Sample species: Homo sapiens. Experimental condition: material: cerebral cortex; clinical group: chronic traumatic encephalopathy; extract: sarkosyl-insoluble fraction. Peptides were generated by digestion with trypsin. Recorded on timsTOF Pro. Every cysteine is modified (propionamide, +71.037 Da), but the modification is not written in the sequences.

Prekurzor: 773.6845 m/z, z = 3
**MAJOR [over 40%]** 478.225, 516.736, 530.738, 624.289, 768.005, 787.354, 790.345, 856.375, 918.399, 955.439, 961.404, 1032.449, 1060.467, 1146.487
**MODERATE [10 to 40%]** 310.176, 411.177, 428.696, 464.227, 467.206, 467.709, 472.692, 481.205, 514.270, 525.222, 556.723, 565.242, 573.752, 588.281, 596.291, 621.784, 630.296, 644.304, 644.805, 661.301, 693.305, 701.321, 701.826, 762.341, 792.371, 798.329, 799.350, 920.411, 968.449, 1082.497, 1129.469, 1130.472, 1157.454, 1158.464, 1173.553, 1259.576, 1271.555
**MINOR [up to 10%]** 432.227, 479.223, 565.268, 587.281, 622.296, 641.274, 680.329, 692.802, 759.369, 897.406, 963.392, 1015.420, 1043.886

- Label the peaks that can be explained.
  * 310.176 = y2
* 411.177 = b3
* 472.692 = b7-NH3²⁺
* 481.205 = b7²⁺
* 514.270 = y4
* 516.736 = y8²⁺
* 525.222 = b4
* 530.738 = b8²⁺
* 565.242 = y9-NH3²⁺
* 573.752 = y9²⁺
* 587.281 = b9²⁺
* 596.291 = a5
* 621.784 = y10-NH3²⁺
* 624.289 = b5
* 630.296 = y10²⁺
* 644.304 = b10²⁺
* 644.805 = b10²⁺ isotope
* 661.301 = y5
* 692.802 = b11-NH3²⁺
* 693.305 = b11-NH3²⁺ isotope
* 701.321 = b11²⁺
* 701.826 = b11²⁺ isotope
* 768.005 = parent-NH3³⁺
* 787.354 = b6
* 790.345 = y6
* 918.399 = y7
* 961.404 = b7
* 968.449 = y8-CH4SO
* 1015.420 = y8-NH3
* 1032.449 = y8
* 1060.467 = b8
* 1082.497 = y9-CH4SO
* 1129.469 = y9-NH3
* 1130.472 = y9-NH3 isotope
* 1146.487 = y9
* 1173.553 = b9
* 1259.576 = y10

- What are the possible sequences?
  SWHNVYCVINNQEM(+15.99)GFYK (very high)

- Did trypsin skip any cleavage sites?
  Zero.